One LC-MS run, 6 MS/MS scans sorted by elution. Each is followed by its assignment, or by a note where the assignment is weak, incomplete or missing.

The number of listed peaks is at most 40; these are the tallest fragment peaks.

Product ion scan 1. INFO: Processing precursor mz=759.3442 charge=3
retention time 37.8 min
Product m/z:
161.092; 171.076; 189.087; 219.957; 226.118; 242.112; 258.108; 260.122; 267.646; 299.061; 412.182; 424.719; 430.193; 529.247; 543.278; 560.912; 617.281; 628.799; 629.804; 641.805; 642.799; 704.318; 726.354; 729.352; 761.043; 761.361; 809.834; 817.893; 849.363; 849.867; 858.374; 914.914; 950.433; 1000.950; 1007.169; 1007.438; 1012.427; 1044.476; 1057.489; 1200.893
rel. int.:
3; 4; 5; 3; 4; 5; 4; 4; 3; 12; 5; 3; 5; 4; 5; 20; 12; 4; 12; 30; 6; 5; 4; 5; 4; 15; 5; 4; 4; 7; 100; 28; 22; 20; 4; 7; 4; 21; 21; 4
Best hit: STSTALPPREDDSSQSPNAC[+57.0215]R
Confidence in the match: 0.90
Explained intensity: 58%
Bonds covered: 7 of 20
Measured neutral mass: 2275.011 Da
Matched peaks: 161.092 is a2+ | 171.076 is b2-H2O+ | 189.087 is b2+ | 242.112 is internal-STA-H2O | 258.108 is b3-H2O+ | 260.122 is internal-STA | 430.193 is b5-H2O+ | 543.278 is b6-H2O+ | 617.281 is y5+ | 704.318 is y6+ | 849.363 is y15-H2O++ | 849.867 is y15-NH3++ | 858.374 is y15++ | 914.914 is y16++ | 950.433 is y17++ | 1000.950 is y18++ | 1044.476 is y19++

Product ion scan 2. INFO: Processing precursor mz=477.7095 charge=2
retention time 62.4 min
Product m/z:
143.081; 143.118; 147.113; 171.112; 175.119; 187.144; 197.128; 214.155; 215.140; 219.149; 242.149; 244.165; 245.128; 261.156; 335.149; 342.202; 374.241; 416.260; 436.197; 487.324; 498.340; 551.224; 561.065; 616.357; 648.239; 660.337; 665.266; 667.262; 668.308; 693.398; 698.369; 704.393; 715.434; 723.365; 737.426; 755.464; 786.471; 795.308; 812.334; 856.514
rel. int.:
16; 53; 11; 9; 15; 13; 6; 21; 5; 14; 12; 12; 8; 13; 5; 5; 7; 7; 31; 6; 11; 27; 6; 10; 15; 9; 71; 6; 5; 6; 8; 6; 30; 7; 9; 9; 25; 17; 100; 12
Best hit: [+43.0058]-VFNDTC[+57.0215]R
Confidence in the match: 0.99
Explained intensity: 45%
Bonds covered: 6 of 6
Measured neutral mass: 953.404 Da
Matched peaks: 143.081 is b1+ | 175.119 is y1+ | 335.149 is y2+ | 436.197 is y3+ | 551.224 is y4+ | 648.239 is y5-NH3+ | 665.266 is y5+ | 795.308 is y6-NH3+ | 812.334 is y6+

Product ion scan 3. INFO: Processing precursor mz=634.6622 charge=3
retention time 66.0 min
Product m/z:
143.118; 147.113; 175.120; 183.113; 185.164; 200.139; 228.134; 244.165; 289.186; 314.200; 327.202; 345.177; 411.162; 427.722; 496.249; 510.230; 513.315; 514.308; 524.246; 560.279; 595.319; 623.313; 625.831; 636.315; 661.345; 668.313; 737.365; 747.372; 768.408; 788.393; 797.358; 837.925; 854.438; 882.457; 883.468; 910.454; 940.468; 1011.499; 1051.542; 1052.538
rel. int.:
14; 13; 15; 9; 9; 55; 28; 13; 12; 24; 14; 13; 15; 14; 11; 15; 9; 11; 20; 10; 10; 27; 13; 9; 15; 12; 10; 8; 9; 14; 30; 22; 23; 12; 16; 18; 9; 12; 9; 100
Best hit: NLVTGDHIPTPQ[+0.9840]DLPQR
Confidence in the match: 0.70
Runners-up: NLVTGDHIPTPQDLPQ[+0.9840]R, probability 0.20
Localization is not certain.
Measured neutral mass: 1900.965 Da
Matched peaks for the first candidate: 175.120 is y1+ | 200.139 is a2+ | 228.134 is b2+ | 327.202 is b3+ | 411.162 is internal-TGDH | 427.722 is y7++ | 513.315 is y4+ | 737.365 is b7+ | 788.393 is y14++ | 837.925 is y15++ | 854.438 is y7+ | 1052.538 is y9+

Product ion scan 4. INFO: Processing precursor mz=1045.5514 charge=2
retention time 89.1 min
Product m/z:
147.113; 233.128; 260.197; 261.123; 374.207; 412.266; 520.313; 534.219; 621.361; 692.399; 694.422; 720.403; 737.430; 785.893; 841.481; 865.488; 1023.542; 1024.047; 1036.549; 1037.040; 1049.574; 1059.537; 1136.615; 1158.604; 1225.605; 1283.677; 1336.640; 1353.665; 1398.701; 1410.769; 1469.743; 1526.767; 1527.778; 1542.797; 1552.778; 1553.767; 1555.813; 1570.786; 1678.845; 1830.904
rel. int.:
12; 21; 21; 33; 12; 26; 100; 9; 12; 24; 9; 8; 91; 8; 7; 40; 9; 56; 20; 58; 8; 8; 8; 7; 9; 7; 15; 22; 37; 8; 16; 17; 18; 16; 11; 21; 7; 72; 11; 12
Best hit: [+43.0058]-VIRPLDQPSSFDATPYIK
Confidence in the match: 0.99
Explained intensity: 84%
Bonds covered: 11 of 17
Measured neutral mass: 2089.088 Da
Matched peaks: 147.113 is y1+ | 233.128 is internal-PY-CO | 260.197 is y2+ | 261.123 is internal-PY | 374.207 is internal-PYI | 412.266 is b3+ | 520.313 is y4+ | 534.219 is internal-PSSFD | 621.361 is y5+ | 692.399 is y6+ | 720.403 is b6-NH3+ | 737.430 is b6+ | 785.893 is b14++ | 865.488 is b7+ | 1036.549 is precursor-H2O++ | 1037.040 is precursor-NH3++ | 1049.574 is b9+ | 1136.615 is b10+ | 1225.605 is y11+ | 1283.677 is b11+ | 1336.640 is y12-NH3+ | 1353.665 is y12+ | 1398.701 is b12+ | 1469.743 is b13+ | 1542.797 is a14+ | 1552.778 is b14-H2O+ | 1553.767 is b14-NH3+ | 1570.786 is b14+ | 1678.845 is y15+ | 1830.904 is b16+

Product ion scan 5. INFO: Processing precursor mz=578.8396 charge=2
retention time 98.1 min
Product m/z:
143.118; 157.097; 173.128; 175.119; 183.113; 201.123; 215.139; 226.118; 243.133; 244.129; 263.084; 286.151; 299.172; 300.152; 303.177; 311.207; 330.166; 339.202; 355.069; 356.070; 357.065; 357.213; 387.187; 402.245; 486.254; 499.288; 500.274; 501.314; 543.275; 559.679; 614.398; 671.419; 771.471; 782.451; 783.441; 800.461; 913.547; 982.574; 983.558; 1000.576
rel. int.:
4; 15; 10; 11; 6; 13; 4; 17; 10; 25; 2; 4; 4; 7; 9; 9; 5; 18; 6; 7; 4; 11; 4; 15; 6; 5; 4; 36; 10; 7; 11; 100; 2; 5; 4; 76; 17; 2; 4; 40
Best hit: [+43.0058]-LSLEGIVVQR
Confidence in the match: 0.99
Explained intensity: 89%
Bonds covered: 9 of 9
Measured neutral mass: 1155.665 Da
Matched peaks: 157.097 is b1+ | 173.128 is internal-SL-CO | 175.119 is y1+ | 183.113 is internal-SL-H2O | 201.123 is internal-SL | 215.139 is internal-LE-CO | 226.118 is b2-H2O+ | 243.133 is internal-LE | 244.129 is b2+ | 286.151 is y2-NH3+ | 303.177 is y2+ | 330.166 is internal-SLE | 339.202 is b3-H2O+ | 357.213 is b3+ | 387.187 is internal-SLEG | 402.245 is y3+ | 486.254 is b4+ | 501.314 is y4+ | 543.275 is b5+ | 614.398 is y5+ | 671.419 is y6+ | 782.451 is y7-H2O+ | 783.441 is y7-NH3+ | 800.461 is y7+ | 913.547 is y8+ | 983.558 is y9-NH3+ | 1000.576 is y9+

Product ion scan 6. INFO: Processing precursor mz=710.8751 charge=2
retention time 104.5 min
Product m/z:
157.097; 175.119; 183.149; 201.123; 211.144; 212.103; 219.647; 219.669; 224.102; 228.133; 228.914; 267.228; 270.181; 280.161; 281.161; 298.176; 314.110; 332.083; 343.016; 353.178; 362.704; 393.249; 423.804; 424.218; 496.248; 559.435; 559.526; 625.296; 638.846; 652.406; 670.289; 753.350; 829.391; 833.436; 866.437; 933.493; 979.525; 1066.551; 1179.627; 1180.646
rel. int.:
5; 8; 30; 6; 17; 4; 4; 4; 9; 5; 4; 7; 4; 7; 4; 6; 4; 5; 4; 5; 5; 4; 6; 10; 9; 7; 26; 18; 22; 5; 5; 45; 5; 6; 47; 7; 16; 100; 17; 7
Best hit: [+43.0058]-TPISLLQEYGTR
Confidence in the match: 0.99
Explained intensity: 72%
Bonds covered: 9 of 11
Measured neutral mass: 1419.736 Da
Matched peaks: 175.119 is y1+ | 183.149 is internal-PI-CO | 201.123 is internal-IS | 211.144 is internal-PI | 224.102 is b2-H2O+ | 298.176 is internal-PIS | 424.218 is b4-H2O+ | 496.248 is y4+ | 625.296 is y5+ | 638.846 is y11++ | 652.406 is internal-PISLLQ | 753.350 is y6+ | 866.437 is y7+ | 979.525 is y8+ | 1066.551 is y9+ | 1179.627 is y10+

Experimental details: The sample was sourced from Homo sapiens. Conditions of this sample: strain: NB4; material: cells; medium: RPMI-1640; method: label-free nanoLC-MS/MS, Q Exactive, Top10 HCD. The peptides result from digestion with trypsin. Ion dissociation was performed by HCD.